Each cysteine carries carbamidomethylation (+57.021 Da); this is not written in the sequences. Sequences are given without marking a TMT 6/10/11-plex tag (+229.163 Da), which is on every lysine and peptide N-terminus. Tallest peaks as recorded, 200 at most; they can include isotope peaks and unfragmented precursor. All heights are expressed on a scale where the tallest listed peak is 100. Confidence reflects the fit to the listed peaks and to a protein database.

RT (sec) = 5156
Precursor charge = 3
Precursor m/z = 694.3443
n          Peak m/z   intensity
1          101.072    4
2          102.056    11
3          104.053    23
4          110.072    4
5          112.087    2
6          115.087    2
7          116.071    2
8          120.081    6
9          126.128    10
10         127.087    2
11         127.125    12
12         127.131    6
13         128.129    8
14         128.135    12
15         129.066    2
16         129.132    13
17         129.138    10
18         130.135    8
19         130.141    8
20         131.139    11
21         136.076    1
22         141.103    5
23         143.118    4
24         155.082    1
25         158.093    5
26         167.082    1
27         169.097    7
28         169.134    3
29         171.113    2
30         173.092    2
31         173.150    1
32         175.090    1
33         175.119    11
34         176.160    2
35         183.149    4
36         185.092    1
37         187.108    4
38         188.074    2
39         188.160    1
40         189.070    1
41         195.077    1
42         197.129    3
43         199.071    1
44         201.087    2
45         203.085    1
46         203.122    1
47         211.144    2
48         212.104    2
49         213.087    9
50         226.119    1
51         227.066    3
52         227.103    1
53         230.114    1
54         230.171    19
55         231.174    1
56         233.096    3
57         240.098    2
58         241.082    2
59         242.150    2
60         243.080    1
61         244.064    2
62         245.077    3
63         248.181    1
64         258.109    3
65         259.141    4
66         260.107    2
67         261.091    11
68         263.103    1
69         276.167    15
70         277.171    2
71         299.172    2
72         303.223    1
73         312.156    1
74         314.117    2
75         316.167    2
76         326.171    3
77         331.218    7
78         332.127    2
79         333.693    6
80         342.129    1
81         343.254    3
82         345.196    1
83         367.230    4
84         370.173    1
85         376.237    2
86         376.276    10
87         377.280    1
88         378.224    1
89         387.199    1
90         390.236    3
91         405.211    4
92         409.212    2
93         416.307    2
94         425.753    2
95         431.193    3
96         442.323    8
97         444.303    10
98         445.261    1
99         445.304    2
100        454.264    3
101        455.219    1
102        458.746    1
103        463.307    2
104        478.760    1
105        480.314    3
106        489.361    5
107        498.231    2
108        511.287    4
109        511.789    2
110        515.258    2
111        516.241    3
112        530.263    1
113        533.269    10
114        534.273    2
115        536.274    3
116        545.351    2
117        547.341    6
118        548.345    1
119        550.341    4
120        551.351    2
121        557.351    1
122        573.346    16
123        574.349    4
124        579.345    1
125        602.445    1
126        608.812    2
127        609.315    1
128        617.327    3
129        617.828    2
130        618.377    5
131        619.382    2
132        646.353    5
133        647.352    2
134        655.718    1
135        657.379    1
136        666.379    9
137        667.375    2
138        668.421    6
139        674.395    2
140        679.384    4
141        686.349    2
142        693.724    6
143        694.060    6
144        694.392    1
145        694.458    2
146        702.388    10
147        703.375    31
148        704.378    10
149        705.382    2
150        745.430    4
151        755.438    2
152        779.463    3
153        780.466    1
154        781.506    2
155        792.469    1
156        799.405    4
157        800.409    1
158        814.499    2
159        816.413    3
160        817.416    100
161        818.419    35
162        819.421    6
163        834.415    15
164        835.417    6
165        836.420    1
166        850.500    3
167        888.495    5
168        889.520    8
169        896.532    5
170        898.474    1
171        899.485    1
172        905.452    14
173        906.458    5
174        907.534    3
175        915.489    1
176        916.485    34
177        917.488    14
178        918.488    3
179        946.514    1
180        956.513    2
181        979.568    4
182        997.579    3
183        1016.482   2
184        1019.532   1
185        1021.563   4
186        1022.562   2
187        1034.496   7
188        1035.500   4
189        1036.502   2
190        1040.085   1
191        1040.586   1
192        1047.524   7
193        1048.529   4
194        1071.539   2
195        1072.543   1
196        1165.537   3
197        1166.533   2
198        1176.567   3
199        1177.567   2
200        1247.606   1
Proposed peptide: TLEEDVMEAMGIQETR 0.99
Monoisotopic mass: 2080.0019 Da; Mass error: +4.4 ppm; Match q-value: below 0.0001; From protein: Large ribosomal subunit protein uL24m (Mrpl24, Q9CQ06); Location: 193-208; Observed mass: 2080.011 Da; Residues the ladder does not order: none
Assigned peaks: {"175.119": "y1", "276.167": "y2", "405.211": "y3", "533.269": "y4", "646.353": "y5", "703.375": "y6", "834.415": "y7", "905.452": "y8", "1034.496": "y9", "1165.537": "y10", "331.218": "b1", "444.303": "b2", "573.346": "b3", "702.388": "b4", "817.416": "b5", "916.485": "b6", "1047.524": "b7", "1176.567": "b8", "1247.606": "b9", "158.093": "y1-NH3", "259.141": "y2-NH3", "387.199": "y3-H2O", "515.258": "y4-H2O", "516.241": "y4-NH3", "686.349": "y6-NH3", "1016.482": "y9-H2O", "799.405": "b5-H2O", "898.474": "b6-H2O", "303.223": "a1", "416.307": "a2", "545.351": "a3", "674.395": "a4", "888.495": "a6", "1019.532": "a7", "143.118": "int. GI-CO", "171.113": "int. GI", "173.092": "int. EA-CO", "175.090": "int. AM-CO", "189.070": "int. MG", "201.087": "int. EA", "203.085": "int. AM", "227.066": "int. ED-H2O", "230.114": "int. QE-CO", "233.096": "int. ME-CO", "240.098": "int. QE-H2O", "242.150": "int. IQ", "243.080": "int. ME-H2O", "245.077": "int. ED", "258.109": "int. QE", "260.107": "int. AMG", "261.091": "int. ME", "299.172": "int. GIQ", "314.117": "int. MEA-H2O", "332.127": "int. MEA", "101.072": "Imm-Q", "102.056": "Imm-E", "104.053": "Imm-M", "112.087": "Imm-R-NH3", "230.171": "tag ion", "126.128": "reporter", "127.125": "reporter", "127.131": "reporter", "128.129": "reporter", "128.135": "reporter", "129.132": "reporter", "129.138": "reporter", "130.135": "reporter", "130.141": "reporter", "131.139": "reporter", "231.174": "tag ion isotope", "277.171": "y2 isotope", "445.304": "b2 isotope", "534.273": "y4 isotope", "574.349": "b3 isotope", "647.352": "y5 isotope", "704.378": "y6 isotope", "705.382": "y6 2nd isotope", "800.409": "b5-H2O isotope", "818.419": "b5 isotope", "819.421": "b5 2nd isotope", "835.417": "y7 isotope", "836.420": "y7 2nd isotope", "906.458": "y8 isotope", "917.488": "b6 isotope", "918.488": "b6 2nd isotope", "1035.500": "y9 isotope", "1036.502": "y9 2nd isotope", "1048.529": "b7 isotope", "1166.533": "y10 isotope", "1177.567": "b8 isotope"}

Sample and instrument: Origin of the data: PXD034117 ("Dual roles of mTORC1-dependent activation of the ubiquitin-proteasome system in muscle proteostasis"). This sample is of Mus musculus origin. Experimental condition: material: skeletal muscle. Peptides were produced with trypsin as the protease. The peptides were measured on Q Exactive HF.